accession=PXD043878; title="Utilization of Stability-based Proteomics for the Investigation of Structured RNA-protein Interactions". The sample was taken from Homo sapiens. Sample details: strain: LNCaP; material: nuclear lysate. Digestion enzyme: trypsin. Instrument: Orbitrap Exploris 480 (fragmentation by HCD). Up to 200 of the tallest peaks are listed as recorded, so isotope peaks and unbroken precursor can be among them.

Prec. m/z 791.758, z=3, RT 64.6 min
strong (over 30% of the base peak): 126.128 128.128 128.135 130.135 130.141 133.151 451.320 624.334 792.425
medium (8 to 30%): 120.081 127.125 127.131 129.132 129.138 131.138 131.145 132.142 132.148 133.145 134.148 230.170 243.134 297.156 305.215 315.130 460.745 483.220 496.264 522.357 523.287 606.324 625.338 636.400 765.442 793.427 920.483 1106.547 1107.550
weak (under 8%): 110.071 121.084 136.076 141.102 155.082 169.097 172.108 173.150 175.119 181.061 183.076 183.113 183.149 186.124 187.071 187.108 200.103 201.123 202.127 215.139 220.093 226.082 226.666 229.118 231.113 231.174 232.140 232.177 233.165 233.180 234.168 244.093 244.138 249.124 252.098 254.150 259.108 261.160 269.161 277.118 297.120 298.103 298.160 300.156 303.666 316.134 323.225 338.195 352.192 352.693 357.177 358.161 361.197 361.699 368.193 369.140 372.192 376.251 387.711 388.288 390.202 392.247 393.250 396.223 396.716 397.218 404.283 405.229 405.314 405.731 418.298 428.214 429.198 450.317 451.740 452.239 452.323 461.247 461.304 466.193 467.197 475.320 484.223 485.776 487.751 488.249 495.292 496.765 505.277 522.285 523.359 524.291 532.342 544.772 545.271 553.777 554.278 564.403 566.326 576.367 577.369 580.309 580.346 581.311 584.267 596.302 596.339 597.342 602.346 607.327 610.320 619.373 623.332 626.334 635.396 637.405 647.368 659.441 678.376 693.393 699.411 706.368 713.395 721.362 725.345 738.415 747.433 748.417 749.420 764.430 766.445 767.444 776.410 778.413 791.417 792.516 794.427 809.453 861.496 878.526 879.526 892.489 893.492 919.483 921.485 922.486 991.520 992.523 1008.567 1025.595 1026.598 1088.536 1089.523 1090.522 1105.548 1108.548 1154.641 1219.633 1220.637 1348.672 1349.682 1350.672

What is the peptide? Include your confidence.
1. (+304.21)-SMTPAQADLEFLENAK(+304.21) (0.99)

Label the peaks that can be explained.
  451.320 y1
  522.357 y2
  636.400 y3
  765.442 y4
  878.526 y5
  1025.595 y6
  1154.641 y7
  392.247 b1
  523.287 b2
  624.334 b3
  920.483 b6
  991.520 b7
  1106.547 b8
  1219.633 b9
  1348.672 b10
  619.373 y3-NH3
  747.433 y4-H2O
  748.417 y4-NH3
  861.496 y5-NH3
  1008.567 y6-NH3
  505.277 b2-H2O
  606.324 b3-H2O
  1088.536 b8-H2O
  1089.523 b8-NH3
  495.292 a2
  596.339 a3
  892.489 a6
  141.102 internal PA-CO
  169.097 internal PA
  172.108 internal AQ-CO
  187.071 internal AD
  200.103 internal AQ
  201.123 internal DL-CO
  215.139 internal LE-CO
  226.082 internal EN-H2O
  229.118 internal DL
  233.165 internal FL-CO
  243.134 internal LE
  244.093 internal EN
  249.124 internal EF-CO
  259.108 internal EF-H2O
  261.160 internal FL
  277.118 internal EF
  297.156 internal PAQ
  300.156 internal ADL
  315.130 internal QAD
  357.177 internal LEN
  358.161 internal DLE
  368.193 internal PAQA
  372.192 internal LEF-H2O
  390.202 internal LEF
  428.214 internal QADL
  429.198 internal ADLE
  483.220 internal PAQAD
  596.302 internal PAQADL
  120.081 imm. F
  305.215 tag ion
  126.128 tag reporter
  127.125 tag reporter
  127.131 tag reporter
  128.128 tag reporter
  128.135 tag reporter
  129.132 tag reporter
  129.138 tag reporter
  130.135 tag reporter
  130.141 tag reporter
  131.138 tag reporter
  131.145 tag reporter
  132.142 tag reporter
  132.148 tag reporter
  133.145 tag reporter
  133.151 tag reporter
  134.148 tag reporter
  121.084 imm. F 13C
  202.127 internal DL-CO 13C
  234.168 internal FL-CO 13C
  244.138 internal LE 13C
  298.160 internal PAQ 13C
  316.134 internal QAD 13C
  393.250 b1 13C
  452.323 y1 13C
  484.223 internal PAQAD 13C
  523.359 y2 13C
  524.291 b2 13C
  597.342 a3 13C
  607.327 b3-H2O 13C
  625.338 b3 13C
  637.405 y3 13C
  749.420 y4-NH3 13C
  766.445 y4 13C
  767.444 y4 13C2
  879.526 y5 13C
  893.492 a6 13C
  921.485 b6 13C
  922.486 b6 13C2
  992.523 b7 13C
  1026.598 y6 13C
  1090.522 b8-NH3 13C
  1107.550 b8 13C
  1108.548 b8 13C2
  1220.637 b9 13C
  1349.682 b10 13C

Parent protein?
Protein 4.1 (EPB41, P11171), residues 376 to 391.

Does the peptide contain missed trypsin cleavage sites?
Count: 0.

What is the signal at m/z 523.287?
The ion b2 accounts for m/z 523.287: the first 2 residues (SM), charge 1+.